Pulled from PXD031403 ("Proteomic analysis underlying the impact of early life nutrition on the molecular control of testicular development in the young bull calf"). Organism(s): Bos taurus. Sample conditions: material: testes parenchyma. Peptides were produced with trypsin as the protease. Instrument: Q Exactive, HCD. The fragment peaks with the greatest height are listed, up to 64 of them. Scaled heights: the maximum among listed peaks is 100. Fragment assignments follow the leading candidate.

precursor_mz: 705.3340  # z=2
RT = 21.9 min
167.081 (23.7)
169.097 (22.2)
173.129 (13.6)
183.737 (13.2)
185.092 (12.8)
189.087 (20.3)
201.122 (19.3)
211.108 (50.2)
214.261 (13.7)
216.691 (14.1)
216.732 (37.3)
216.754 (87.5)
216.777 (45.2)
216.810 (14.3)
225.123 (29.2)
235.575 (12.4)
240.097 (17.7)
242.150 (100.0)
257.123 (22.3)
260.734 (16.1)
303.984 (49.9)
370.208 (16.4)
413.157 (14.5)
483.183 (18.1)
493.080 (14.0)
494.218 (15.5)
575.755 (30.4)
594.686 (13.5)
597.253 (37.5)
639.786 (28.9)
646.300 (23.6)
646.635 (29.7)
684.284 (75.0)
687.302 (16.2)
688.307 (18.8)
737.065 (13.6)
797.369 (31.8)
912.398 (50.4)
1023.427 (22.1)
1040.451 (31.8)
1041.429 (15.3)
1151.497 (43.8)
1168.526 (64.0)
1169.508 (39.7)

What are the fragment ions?
  597.25 y5+
  684.28 y6+ +S
  797.37 y7+ +L
  912.40 y8+ +D
  1040.45 y9+ +Q
  1168.53 y10+ +Q
  242.15 b2+ +LQ
  370.21 b3+ +Q
  1023.43 y9-NH3+
  1151.50 y10-NH3+
  575.76 y10-H2O++
  639.79 y11-H2O++
  225.12 b2-NH3+
  173.13 LS-CO internal
  201.12 LS internal
  257.12 QQ internal

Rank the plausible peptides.
1. LQQQDLSSEM(ox)SK, high, 99%

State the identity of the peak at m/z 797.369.
At m/z 797.369 the ion is y7+, which denotes the last 7 residues (LSSEMSK), charge 1+.

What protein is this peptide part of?
General transcription factor 3C polypeptide 2 (GTF3C2, F1MEI8), residues 79 to 90.